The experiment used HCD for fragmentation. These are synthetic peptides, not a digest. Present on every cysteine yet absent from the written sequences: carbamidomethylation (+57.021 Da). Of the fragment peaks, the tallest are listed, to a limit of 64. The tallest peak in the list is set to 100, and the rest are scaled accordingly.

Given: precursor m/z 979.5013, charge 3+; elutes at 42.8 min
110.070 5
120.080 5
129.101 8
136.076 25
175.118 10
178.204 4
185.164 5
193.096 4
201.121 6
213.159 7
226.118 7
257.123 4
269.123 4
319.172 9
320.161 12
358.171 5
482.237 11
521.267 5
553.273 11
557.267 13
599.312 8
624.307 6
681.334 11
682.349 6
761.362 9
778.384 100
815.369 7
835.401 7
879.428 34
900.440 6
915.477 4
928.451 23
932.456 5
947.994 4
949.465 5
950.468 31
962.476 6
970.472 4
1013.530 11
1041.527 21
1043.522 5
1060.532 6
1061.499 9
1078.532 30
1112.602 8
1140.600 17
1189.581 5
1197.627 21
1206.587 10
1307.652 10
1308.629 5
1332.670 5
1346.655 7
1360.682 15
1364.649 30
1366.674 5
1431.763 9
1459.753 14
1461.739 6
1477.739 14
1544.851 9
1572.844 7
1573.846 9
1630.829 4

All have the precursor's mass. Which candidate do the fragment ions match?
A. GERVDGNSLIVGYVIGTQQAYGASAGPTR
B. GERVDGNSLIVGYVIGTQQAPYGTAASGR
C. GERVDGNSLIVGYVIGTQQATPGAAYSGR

Option: C; peptide: GERVDGNSLIVGYVIGTQQATPGAAYSGR. How many b and y ions does each candidate match? 19 for A, 20 for B and 25 for C.

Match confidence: very high, 99%
Fragment assignments: 136.076: immonium Y | 175.118: y1 | 185.164: int(IV-CO) | 201.121: int(SL) | 213.159: int(IV) | 226.118: int(PGA) | 257.123: int(QQ) | 319.172: y3 | 320.161: int(VGY) | 358.171: int(TQQ) | 482.237: y4 | 521.267: b10++ | 553.273: y5 | 557.267: b5 | 599.312: b12++ | 624.307: y6 | 681.334: y7 | 761.362: y8-NH3 | 778.384: y8 | 815.369: b8 | 879.428: y9 | 928.451: b9 | 932.456: y10-H2O | 950.468: y10 | 1041.527: b10 | 1060.532: y11-H2O | 1061.499: y11-NH3 | 1078.532: y11 | 1112.602: a11 | 1140.600: b11 | 1189.581: y12-NH3 | 1197.627: b12 | 1206.587: y12 | 1307.652: y13 | 1346.655: y14-H2O | 1360.682: b13 | 1364.649: y14 | 1431.763: a14 | 1459.753: b14 | 1477.739: y15 | 1544.851: a15 | 1572.844: b15 | 1573.846: b15 isotope